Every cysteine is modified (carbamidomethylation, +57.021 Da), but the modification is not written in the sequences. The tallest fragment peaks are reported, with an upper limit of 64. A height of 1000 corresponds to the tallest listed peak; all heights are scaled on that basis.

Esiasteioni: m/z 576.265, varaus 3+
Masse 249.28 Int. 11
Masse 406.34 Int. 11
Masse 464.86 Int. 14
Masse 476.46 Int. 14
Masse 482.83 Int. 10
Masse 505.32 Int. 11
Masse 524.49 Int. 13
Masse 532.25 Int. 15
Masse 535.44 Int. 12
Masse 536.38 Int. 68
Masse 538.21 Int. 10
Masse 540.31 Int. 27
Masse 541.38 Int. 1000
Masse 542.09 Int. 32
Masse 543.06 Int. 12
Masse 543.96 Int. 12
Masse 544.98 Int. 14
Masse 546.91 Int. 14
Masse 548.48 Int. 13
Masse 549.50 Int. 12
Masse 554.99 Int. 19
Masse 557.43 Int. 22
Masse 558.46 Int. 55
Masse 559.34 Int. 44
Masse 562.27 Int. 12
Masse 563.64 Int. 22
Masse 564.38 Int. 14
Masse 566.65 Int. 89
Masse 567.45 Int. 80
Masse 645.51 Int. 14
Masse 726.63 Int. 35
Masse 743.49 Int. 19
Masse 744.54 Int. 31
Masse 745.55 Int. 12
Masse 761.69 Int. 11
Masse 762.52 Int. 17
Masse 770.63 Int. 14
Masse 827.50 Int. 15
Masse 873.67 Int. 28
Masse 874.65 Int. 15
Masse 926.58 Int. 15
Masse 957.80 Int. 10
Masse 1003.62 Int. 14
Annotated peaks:
y8^2 or b10^2 541.38
Leading candidate: VSTDSVGCFQECLPK [60%]; another sequence or form [40%]

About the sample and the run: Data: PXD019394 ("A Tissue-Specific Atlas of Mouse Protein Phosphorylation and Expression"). In terms of species, the sample is from Mus musculus. Recorded for this sample: run type: fraction series; material: brain; extract: whole proteome, in-gel tryptic digest; fraction: 2. Protein digestion was performed with trypsin. The mass spectrometer used was LTQ Orbitrap, with CID as the fragmentation method. Expect fragment mass errors of up to 0.5 m/z.